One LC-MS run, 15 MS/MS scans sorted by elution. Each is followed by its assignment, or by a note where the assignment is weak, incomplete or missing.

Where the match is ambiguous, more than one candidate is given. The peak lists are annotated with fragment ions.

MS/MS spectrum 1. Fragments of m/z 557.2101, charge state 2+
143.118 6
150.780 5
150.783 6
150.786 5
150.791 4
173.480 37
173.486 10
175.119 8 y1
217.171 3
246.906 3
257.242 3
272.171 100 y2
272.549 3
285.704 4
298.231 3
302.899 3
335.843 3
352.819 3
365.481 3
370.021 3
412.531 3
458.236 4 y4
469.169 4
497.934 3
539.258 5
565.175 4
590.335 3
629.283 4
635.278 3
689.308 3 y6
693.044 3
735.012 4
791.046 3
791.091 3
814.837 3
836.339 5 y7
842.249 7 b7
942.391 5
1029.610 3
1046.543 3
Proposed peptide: NM[+31.9898]M[+15.9949]C[+57.0215]AADPR (prob. 0.85)
Molecular formula: C40H68N14O17S3
Share of listed intensity explained: 43%
Source protein: Tubulin beta-1/beta-2 chain (TUBB1, P04690)
Protein positions: 298-306
Residues the ladder does not order: N1-M2, C4-A5, A6-D7

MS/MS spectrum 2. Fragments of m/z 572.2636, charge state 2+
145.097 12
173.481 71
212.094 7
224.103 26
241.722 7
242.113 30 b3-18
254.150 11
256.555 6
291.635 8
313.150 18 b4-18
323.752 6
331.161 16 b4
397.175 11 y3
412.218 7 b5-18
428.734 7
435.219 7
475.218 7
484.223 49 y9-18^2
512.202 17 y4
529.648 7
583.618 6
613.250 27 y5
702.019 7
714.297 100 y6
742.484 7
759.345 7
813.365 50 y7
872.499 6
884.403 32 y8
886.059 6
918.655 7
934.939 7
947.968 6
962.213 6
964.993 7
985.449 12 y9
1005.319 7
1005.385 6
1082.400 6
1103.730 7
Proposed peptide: ASTAVTTDM[+31.9898]SK (prob. 0.90)
Molecular formula: C44H78N12O21S
Share of listed intensity explained: 57%
Residues the ladder does not order: A1-S2, M9-K11

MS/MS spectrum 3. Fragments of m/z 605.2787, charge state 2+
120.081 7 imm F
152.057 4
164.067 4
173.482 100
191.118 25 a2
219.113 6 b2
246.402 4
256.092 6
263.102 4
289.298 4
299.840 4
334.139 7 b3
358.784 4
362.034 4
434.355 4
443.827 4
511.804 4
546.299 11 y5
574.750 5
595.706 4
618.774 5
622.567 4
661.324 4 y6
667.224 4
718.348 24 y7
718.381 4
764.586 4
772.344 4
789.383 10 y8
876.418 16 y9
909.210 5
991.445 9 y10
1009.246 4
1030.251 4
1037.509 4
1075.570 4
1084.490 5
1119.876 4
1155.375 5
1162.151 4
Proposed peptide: AFDSAGN[+0.9840]GQVSR (prob. 0.98)
Molecular formula: C49H76N16O20
Share of listed intensity explained: 35%
Source protein: EF-hand domain-containing protein (CHLRE_10g466650v5, A8I1S7)
Protein positions: 296-307
Residues the ladder does not order: A1-F2, G8-R12

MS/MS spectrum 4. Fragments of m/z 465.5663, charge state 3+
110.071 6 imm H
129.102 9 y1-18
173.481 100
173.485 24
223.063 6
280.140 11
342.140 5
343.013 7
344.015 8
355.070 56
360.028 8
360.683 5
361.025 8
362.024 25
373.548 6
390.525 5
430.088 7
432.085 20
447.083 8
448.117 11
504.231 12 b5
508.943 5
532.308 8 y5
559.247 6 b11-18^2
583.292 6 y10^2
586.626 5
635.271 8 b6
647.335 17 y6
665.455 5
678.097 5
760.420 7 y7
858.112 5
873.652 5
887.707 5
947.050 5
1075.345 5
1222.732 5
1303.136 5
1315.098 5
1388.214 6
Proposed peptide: GATHHMIN[+0.9840]GTNLK (prob. 0.90)
Molecular formula: C58H95N19O19S
Share of listed intensity explained: 17%
Source protein: Phosphoglycerate dehydrogenase (CHLRE_07g344400v5, A0A2K3DKV5)
Protein positions: 299-311
Residues the ladder does not order: G1-T3, G9-K13

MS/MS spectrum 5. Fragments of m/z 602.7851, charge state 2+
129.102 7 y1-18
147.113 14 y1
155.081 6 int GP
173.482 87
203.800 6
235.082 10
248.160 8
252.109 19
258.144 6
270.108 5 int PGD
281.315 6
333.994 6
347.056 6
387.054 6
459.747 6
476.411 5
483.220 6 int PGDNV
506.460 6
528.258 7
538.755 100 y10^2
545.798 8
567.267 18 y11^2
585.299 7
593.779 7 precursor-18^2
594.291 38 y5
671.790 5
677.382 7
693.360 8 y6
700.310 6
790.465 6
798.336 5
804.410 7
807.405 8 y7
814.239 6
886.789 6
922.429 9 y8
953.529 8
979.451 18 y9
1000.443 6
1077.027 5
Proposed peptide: AGPGDNVGM[+31.9898]NIK (prob. 0.85)
Molecular formula: C48H81N15O19S
Share of listed intensity explained: 48%
Residues the ladder does not order: G8-I11

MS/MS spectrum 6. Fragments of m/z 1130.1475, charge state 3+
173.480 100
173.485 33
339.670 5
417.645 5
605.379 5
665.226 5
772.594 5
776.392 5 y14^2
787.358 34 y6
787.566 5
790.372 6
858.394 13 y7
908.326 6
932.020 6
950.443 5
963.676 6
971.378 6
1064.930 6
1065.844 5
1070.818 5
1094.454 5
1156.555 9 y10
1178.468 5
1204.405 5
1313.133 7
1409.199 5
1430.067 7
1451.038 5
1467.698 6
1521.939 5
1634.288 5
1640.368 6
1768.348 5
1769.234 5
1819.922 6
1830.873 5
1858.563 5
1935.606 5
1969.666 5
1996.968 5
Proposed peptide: LNGEGEGGDEQDM[+15.9949]EGGDEPAVQGQLAPEEQER as its M+2 isotope (prob. 0.60)

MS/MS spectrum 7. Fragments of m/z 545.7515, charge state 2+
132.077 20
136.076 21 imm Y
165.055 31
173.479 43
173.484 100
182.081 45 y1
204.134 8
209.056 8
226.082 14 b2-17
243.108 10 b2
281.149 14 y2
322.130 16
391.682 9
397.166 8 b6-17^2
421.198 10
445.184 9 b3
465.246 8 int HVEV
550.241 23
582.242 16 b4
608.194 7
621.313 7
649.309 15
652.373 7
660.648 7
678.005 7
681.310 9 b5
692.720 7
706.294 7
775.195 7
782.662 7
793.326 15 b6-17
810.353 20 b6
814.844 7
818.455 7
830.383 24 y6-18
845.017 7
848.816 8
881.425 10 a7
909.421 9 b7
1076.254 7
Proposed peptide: NQW[+15.9949]HVEVY (prob. 0.75)

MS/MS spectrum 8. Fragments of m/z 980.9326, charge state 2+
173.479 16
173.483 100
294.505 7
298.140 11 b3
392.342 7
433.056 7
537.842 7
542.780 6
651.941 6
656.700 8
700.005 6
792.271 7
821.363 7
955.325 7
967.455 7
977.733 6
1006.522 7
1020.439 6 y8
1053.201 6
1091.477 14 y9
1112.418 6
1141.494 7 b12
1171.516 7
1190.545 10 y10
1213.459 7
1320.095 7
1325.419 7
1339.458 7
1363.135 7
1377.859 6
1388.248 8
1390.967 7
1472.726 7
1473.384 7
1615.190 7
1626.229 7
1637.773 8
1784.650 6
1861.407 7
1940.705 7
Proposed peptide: APEAAEDSVAAELEDC[+57.0215]QR (prob. 0.85)
Molecular formula: C78H125N23O34S
Share of listed intensity explained: 12%
Source protein: Nucleosome assembly protein (CHLRE_06g307600v5, A0A2K3DRG2)
Protein positions: 32-49
Specificity: one end was not made by the enzyme
Residues the ladder does not order: A1-E3, A4-S8, A11-E12, L13-R18

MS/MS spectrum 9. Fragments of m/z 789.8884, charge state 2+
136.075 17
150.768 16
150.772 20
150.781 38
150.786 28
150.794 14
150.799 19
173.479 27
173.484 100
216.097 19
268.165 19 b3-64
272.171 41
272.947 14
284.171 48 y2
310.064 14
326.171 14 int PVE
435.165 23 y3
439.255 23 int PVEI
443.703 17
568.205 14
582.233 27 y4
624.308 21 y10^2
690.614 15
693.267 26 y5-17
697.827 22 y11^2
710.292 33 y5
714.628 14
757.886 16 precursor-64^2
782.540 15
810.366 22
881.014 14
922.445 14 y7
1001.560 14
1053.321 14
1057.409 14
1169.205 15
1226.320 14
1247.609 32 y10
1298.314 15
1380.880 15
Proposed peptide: LAM[+15.9949]PVEIVQFC[+47.9847]HK (prob. 0.90)
Molecular formula: C69H111N17O21S2
Share of listed intensity explained: 35%
Source protein: ribose-5-phosphate isomerase (CHLRE_03g187450v5, A8IRQ1)
Protein positions: 165-177
Residues the ladder does not order: L1-A2, P4-E6, I7-V8, H12-K13

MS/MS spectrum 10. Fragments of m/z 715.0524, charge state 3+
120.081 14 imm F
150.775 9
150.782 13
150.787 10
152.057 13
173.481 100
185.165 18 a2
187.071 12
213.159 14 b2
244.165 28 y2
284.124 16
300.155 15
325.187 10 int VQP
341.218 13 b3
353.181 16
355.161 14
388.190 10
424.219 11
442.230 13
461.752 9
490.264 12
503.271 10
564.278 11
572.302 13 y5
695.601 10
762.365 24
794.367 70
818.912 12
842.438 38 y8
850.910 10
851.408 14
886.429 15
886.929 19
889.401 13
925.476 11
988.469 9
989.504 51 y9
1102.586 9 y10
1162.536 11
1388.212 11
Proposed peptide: LVQPASAATTTLFGNVEQAPK (prob. 0.90)
Molecular formula: C95H155N25O31
Share of listed intensity explained: 28%
Source protein: Aspartate aminotransferase (CHLRE_06g257950v5, A0A2K3DMH6)
Protein positions: 27-47
Specificity: one end was not made by the enzyme
Residues the ladder does not order: L1-V2, P4-T11, G14-V16, E17-A19, P20-K21

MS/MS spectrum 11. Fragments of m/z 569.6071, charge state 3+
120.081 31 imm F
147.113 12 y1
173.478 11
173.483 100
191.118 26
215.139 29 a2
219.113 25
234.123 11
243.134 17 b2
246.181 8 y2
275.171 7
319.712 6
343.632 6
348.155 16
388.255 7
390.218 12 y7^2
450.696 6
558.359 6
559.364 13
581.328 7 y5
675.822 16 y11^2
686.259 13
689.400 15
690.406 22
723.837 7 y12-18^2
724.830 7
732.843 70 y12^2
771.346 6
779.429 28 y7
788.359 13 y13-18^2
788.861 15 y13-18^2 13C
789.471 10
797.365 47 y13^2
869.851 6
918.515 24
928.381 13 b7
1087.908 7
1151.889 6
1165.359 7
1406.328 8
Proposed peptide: LENFC[+57.0215]IEPTSFTVK + a sodium ion in place of a proton (+21.982 Da) (site open) (prob. 0.90)

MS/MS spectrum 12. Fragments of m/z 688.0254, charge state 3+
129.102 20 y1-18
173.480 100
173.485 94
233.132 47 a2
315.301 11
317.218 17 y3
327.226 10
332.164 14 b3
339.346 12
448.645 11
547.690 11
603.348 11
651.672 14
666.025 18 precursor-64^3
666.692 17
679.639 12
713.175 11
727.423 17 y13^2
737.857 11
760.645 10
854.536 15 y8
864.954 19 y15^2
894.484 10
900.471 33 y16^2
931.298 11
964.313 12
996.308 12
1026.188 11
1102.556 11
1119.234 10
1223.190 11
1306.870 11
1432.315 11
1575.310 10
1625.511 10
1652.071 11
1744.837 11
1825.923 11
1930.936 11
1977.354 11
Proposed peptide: M[+15.9949]LAC[+57.0215]DWEGVKPDILVLGK as its M+2 isotope (prob. 0.90)
Molecular formula: C92H150N22O27S2
Share of listed intensity explained: 28%
Source protein: Ornithine aminotransferase (CHLRE_11g474800v5, A8JFR4)
Protein positions: 280-297
Residues the ladder does not order: M1-L2, C4-D5, W6-K10, P11-V15, L16-K18

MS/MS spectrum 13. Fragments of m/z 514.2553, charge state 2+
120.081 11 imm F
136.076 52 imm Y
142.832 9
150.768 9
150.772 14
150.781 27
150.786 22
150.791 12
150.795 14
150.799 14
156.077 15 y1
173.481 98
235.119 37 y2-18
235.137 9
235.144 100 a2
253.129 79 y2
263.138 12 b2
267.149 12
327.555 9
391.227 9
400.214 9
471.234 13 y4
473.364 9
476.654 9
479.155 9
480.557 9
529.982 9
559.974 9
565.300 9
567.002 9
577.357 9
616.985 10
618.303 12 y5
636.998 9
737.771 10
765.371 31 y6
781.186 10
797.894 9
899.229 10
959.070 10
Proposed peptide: YVFFAFPH (prob. 0.99)
Molecular formula: C55H66N10O10
Share of listed intensity explained: 47%
Specificity: one end was not made by the enzyme
Residues the ladder does not order: Y1-V2, A5-F6

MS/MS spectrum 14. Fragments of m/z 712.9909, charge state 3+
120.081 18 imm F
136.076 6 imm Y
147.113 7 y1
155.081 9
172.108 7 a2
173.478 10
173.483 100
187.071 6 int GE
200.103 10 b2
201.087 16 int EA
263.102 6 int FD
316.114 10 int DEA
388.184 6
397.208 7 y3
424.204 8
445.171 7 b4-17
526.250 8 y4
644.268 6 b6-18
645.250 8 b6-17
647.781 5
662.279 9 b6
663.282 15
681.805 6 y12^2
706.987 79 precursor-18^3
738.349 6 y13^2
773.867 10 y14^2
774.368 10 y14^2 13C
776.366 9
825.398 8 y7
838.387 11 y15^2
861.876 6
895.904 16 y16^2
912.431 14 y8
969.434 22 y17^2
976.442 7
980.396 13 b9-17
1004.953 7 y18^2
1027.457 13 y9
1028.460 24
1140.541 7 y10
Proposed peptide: QAFDEAIAELDSLGEESYK plus a sodium ion in place of a proton (+21.982 Da), site not determined (prob. 0.90)
Source protein: 14-3-3-like protein (P52908)
Protein positions: 200-218

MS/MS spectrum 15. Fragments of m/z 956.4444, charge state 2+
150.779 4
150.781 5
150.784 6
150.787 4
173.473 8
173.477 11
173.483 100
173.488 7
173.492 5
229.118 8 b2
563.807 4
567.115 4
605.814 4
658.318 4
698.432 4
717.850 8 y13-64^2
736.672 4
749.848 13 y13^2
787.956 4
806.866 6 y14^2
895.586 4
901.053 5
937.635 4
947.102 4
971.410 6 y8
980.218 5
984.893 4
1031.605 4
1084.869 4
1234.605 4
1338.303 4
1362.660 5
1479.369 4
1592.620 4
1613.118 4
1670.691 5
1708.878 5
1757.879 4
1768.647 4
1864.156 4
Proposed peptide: DLANPLAM[+15.9949]VLSAAM[+31.9898]MC[+57.0215]R (prob. 0.20) / DLANPLAM[+15.9949]VLSAAMM[+31.9898]C[+57.0215]R (prob. 0.20)
These differ only in where the modification sits.

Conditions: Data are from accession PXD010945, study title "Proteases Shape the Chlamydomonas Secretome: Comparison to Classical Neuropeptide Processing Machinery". Taxon: Chlamydomonas reinhardtii. The sample: material: soluble secretome of mating gametes; extract: SDS-PAGE gel slice, tryptic digest. Proteolysis: trypsin. Peptides were fragmented with HCD and the spectra were recorded on Orbitrap Fusion.